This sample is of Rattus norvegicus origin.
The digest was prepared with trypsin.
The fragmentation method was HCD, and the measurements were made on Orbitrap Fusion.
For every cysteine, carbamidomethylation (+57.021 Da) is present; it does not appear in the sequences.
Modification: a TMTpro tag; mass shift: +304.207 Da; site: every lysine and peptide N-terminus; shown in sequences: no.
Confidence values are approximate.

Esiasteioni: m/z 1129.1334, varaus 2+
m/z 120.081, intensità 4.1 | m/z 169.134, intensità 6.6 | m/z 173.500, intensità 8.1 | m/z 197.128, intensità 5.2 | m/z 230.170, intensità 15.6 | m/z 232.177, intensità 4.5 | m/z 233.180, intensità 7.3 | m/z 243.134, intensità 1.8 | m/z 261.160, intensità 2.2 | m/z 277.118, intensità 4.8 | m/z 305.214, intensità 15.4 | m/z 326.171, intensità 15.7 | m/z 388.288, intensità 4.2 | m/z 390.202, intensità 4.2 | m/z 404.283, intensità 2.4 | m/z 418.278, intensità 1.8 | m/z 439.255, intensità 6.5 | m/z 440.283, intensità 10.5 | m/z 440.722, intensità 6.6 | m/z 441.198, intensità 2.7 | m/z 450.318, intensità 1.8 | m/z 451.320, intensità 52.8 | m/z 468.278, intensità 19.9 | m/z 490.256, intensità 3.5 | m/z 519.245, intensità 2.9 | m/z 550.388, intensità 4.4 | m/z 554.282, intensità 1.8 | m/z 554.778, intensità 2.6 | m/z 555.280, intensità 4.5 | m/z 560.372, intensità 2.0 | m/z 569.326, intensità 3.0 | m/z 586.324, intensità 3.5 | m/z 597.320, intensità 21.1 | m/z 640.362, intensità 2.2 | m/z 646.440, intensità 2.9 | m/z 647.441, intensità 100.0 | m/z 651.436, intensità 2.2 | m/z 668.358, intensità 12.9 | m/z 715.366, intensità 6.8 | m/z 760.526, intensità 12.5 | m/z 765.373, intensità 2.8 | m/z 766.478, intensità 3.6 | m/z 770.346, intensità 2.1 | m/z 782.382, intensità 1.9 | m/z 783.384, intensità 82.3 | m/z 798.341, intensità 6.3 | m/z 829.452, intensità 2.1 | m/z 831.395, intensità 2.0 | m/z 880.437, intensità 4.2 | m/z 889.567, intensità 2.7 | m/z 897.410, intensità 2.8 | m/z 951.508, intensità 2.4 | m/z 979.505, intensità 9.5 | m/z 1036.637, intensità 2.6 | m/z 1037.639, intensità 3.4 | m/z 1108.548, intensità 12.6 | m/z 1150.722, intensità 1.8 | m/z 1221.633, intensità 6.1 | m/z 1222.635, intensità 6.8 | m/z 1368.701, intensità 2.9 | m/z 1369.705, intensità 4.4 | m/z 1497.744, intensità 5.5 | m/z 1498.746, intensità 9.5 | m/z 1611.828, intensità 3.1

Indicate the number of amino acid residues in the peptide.
Length: 14 residues.

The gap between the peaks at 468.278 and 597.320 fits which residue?
Observed 129.042, residue mass 129.043, matched to glutamate (E).

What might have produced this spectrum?
1) YEADPVELFEIPVK (99%)

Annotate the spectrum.
120.081 (imm F), 169.134 (internal PV-28), 197.128 (internal PV), 243.134 (internal EL), 261.160 (internal LF), 277.118 (internal FE), 305.214 (intact tag), 326.171 (internal PVE), 390.202 (internal ELF), 439.255 (internal PVEL), 440.283 (a1), 441.198 (internal DPVE), 451.320 (y1), 468.278 (b1), 519.245 (internal ELFE), 550.388 (y2), 569.326 (a2), 586.324 (internal PVELF), 597.320 (b2), 640.362 (a3), 647.441 (y3), 668.358 (b3), 715.366 (internal PVELFE), 760.526 (y4), 765.373 (b4-18), 783.384 (b4), 880.437 (b5), 889.567 (y5), 951.508 (a6), 979.505 (b6), 1036.637 (y6), 1108.548 (b7), 1221.633 (b8), 1222.635 (b8 iso1), 1368.701 (b9), 1369.705 (b9 iso1), 1497.744 (b10), 1498.746 (b10 iso1)

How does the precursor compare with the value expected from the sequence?
Calculated m/z 1129.1342 implies an error of -0.7 ppm.

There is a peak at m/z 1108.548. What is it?
The identity of the m/z 1108.548 peak is b7: the first 7 residues (YEADPVE), charge 1+.

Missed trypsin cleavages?
No, none.

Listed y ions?
y1, y2, y3, y4, y5 and y6.